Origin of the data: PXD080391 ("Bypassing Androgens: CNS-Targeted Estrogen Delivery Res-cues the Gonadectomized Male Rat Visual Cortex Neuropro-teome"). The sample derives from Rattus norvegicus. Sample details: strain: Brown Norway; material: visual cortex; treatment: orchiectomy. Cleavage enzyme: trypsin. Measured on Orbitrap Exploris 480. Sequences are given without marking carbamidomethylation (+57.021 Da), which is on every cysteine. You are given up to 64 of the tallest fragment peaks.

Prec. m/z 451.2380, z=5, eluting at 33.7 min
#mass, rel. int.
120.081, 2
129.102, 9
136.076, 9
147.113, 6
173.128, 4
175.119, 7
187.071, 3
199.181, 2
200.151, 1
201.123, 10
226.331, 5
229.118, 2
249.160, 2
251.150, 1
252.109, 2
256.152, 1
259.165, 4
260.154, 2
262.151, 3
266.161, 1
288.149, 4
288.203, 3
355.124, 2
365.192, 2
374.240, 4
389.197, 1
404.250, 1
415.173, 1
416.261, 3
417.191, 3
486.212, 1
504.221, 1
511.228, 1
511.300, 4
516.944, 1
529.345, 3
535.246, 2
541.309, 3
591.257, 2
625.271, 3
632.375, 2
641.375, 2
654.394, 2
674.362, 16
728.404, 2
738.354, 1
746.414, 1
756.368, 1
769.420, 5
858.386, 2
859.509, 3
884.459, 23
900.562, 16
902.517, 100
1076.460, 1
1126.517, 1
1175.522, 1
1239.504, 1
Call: RMESSINHISQTVDIHKEK [high]
Modifications: none | Formula: C94H158N30O32S | Monoisotopic mass: 2251.1379 Da | Share of listed intensity explained: 15% | Order taken from the database: R1-M2, N7-V13, K17-E18
Peak annotations:
129.102  y1-H2O
147.113  y1
260.154  a2
262.151  y4-H2O^2
288.149  b2
389.197  a3
404.250  y3
417.191  b3
486.212  b4-H2O
504.221  b4
516.944  y13^3
541.309  y4
591.257  b5
654.394  y5
769.420  y6